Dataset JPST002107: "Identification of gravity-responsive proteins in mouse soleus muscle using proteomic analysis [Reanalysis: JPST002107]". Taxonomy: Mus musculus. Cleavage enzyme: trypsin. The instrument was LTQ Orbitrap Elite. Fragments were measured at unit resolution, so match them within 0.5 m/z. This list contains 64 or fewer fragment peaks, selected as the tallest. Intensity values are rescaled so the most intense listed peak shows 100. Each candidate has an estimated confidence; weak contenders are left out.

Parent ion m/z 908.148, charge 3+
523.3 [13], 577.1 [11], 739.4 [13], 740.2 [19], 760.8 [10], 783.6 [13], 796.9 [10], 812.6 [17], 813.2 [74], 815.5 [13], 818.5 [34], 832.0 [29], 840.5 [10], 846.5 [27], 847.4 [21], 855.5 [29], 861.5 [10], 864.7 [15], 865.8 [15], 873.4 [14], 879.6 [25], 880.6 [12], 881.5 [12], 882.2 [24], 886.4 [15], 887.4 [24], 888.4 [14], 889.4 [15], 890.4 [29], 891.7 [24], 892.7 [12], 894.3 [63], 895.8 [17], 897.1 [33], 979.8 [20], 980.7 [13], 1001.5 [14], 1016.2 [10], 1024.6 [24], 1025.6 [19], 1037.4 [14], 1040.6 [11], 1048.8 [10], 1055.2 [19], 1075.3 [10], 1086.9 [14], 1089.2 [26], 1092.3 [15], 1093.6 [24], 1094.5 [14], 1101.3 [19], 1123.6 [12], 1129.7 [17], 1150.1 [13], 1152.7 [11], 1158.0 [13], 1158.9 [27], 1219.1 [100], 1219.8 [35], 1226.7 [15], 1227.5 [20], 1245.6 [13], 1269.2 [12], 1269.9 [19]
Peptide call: [Carbamidomethyl]-GATPYGGVKLEDLIVKDGLTDVYNK
Match confidence: 70%
Also possible: none of these (prob. 30%)
Neutral mass: 2721.422 Da
Marked peaks: {"523.3": "y4", "739.4": "y6", "796.9": "y14++", "813.2": "y22+++", "861.5": "y15++", "1001.5": "b10", "1024.6": "y9", "1025.6": "y9 isotope", "1150.1": "b22++", "1152.7": "y10", "1219.1": "y22++", "1245.6": "b12", "1269.2": "y23++"}